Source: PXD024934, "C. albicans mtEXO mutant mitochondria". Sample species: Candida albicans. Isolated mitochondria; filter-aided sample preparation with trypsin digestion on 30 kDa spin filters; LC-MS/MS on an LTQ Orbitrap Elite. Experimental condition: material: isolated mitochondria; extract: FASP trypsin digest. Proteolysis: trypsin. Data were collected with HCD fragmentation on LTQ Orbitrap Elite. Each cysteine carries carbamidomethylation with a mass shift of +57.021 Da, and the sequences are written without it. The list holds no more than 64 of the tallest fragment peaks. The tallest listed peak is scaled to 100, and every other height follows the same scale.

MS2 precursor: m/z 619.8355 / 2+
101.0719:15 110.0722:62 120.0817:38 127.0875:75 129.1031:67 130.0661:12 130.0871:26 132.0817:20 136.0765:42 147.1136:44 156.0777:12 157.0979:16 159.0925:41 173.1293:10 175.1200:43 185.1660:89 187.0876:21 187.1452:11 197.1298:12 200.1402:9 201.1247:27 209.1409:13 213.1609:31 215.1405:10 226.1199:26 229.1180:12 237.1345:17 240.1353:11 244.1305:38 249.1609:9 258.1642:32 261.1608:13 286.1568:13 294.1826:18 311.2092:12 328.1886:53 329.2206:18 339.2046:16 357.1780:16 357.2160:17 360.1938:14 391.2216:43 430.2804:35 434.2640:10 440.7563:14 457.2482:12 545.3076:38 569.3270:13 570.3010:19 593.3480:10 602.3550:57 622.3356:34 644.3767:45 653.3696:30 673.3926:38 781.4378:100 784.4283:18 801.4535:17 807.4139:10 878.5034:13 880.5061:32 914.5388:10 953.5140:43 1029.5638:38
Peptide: VWGDKPVYFK
Estimated confidence: very high
Calculated mass: 1237.6495 Da
Share of listed intensity explained: 25%
Bond coverage: 6 of 9
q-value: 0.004
Organism: Candida albicans
Precursor neutral mass: 1237.656 Da
Interpreted peaks:
120.0817 → imm F
129.1031 → y(1)-H2O
130.0871 → y(1)-NH3
136.0765 → imm Y
147.1136 → y(1)
159.0925 → imm W
258.1642 → a(2)
286.1568 → b(2)
294.1826 → y(2)
360.1938 → int PVY
457.2482 → y(3)
570.3010 → y(9)++
653.3696 → y(5)
953.5140 → y(8)
Probably mixed in: VGSLVHVDAALR [z=2] - b(2) 157.0979, y(1) 175.1200, b(3) 244.1305, b(4) 357.2160, y(4) 430.2804, y(5) 545.3076, b(6) 593.3480, y(6) 644.3767, y(7) 781.4378, y(8) 880.5061